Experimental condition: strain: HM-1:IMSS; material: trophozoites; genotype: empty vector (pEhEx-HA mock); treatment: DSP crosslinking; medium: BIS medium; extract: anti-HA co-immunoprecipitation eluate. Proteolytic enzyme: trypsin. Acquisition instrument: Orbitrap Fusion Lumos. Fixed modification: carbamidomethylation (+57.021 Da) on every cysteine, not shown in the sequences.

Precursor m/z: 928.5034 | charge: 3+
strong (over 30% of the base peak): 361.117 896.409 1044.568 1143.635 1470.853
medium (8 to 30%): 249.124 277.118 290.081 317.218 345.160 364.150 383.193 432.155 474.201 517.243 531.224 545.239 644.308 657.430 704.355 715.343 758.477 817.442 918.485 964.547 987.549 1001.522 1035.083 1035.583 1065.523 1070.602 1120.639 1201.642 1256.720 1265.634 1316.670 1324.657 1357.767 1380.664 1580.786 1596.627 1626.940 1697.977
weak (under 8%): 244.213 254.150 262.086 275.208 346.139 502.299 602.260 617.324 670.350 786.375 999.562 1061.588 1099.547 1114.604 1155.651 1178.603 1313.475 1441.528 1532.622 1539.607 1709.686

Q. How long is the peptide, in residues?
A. A total of 29 residues.

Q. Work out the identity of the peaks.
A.
262.086 → internal-CE-CO
275.208 → y2
290.081 → internal-CE
345.160 → b3
361.117 → internal-CEA
474.201 → b4
517.243 → a5
545.239 → b5
644.308 → b6
657.430 → y6
715.343 → b7
758.477 → y7
786.375 → b8
987.549 → y10
999.562 → y21++
1035.083 → y22++
1035.583 → y22++ isotope
1044.568 → y11
1061.588 → y23-H2O++
1070.602 → y23++
1143.635 → y12
1155.651 → y25++
1256.720 → y13
1357.767 → y14
1470.853 → y15
1626.940 → y17
1697.977 → y18

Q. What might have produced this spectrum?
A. ALCEAVAAATQAGVLTIVGGGDTPTALKK (high)
Probable second peptide in the scan: FESLDSLM[Oxidation]TLSDDLVR (2+, m/z 928.95): b2 277.118, b3 364.150, y4 502.299, y5 617.324, y6 704.355, y7 817.442, y8 918.485, y9 1065.523, y10 1178.603, y11 1265.634, y12 1380.664, y14 1580.786